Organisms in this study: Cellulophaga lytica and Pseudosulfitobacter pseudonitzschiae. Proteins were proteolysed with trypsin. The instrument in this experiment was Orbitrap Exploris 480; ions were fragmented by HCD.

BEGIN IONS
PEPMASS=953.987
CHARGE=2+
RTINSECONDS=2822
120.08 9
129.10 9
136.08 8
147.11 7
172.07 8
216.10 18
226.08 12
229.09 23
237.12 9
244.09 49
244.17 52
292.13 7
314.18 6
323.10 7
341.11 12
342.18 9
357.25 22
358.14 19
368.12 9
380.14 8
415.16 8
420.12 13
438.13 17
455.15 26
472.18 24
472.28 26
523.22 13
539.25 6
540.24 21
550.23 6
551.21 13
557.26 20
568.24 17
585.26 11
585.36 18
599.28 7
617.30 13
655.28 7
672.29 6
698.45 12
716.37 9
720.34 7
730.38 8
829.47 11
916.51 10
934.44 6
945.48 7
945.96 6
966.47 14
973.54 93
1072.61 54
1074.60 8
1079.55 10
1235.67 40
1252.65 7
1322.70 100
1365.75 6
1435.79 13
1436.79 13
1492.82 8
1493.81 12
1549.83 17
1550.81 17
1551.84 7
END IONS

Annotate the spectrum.
147.11 [y1+ +K] | 244.17 [y2+ +P] | 357.25 [y3+ +L] | 472.28 [y4+ +D] | 585.36 [y5+ +L] | 698.45 [y6+ +L] | 916.51 [y8+ +SM] | 973.54 [y9+ +G] | 1072.61 [y10+ +V] | 1235.67 [y11+ +Y] | 1322.70 [y12+ +S] | 1435.79 [y13+ +I] | 1492.82 [y14+ +G] | 1549.83 [y15+ +G] | 244.09 [b2+ +NE] | 358.14 [b3+ +N] | 415.16 [b4+ +G] | 472.18 [b5+ +G] | 585.26 [b6+ +I] | 672.29 [b7+ +S] | 934.44 [b9+ +YV] | 129.10 [y1-H2O+] | 226.08 [b2-H2O+] | 341.11 [b3-NH3+] | 455.15 [b5-NH3+] | 568.24 [b6-NH3+] | 655.28 [b7-NH3+] | 216.10 [a2+] | 557.26 [a6+] | 945.48 [precursor-NH3++] | 172.07 [internal NG] | 229.09 [internal NGG] | 342.18 [internal NGGI] | 136.08 [imm Y] | 1436.79 [y13+ 13C]

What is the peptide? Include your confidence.
* NENGGISYVGSMLLDLPK (confidence 99%)

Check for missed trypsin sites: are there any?
The peptide contains none.

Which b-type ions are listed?
b2, b3, b4, b5, b6, b7 and b9.

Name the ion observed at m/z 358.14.
m/z 358.14 is due to b3+, that is, the first 3 residues (NEN), charge 1+.

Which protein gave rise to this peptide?
Putative membrane protein (Celly_3118, F0RDY0, Cellulophaga lytica), residues 240 to 257.